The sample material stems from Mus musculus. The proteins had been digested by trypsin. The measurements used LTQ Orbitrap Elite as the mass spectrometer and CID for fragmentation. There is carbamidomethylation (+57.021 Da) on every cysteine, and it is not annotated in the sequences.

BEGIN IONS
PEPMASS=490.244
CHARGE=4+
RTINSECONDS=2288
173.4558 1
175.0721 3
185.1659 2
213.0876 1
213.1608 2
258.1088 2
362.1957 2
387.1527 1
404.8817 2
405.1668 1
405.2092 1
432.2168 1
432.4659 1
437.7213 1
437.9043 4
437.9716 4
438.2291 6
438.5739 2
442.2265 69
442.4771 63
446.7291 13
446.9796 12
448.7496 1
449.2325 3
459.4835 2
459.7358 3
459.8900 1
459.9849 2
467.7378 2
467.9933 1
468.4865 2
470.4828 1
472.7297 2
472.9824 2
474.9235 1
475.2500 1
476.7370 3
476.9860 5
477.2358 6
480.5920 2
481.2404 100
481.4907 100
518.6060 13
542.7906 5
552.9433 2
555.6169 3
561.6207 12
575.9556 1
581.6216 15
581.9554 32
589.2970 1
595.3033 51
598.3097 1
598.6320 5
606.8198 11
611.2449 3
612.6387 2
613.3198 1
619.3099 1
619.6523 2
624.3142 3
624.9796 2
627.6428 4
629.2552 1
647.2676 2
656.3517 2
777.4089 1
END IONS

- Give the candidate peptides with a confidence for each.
  #1 SSTENQVQSTHTMPVRR | 99%

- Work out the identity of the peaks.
  175.07 (b_2); 258.11 (b_3-H2O); 362.20 (y_9+++); 387.15 (b_4-H2O); 404.88 (y_10+++); 405.17 (b_4); 437.90 (y_11+++); 446.73 (y_15++++); 446.98 (y_15++++ isotope); 448.75 (y_7++); 468.49 (y_16++++); 480.59 (y_12+++); 518.61 (y_13+++); 542.79 (y_9++); 561.62 (y_14+++); 595.30 (y_15+++); 598.31 (y_10-NH3++); 606.82 (y_10++); 624.31 (y_16+++); 629.26 (b_6-H2O); 647.27 (b_6); 656.35 (y_11++); 777.41 (y_13++)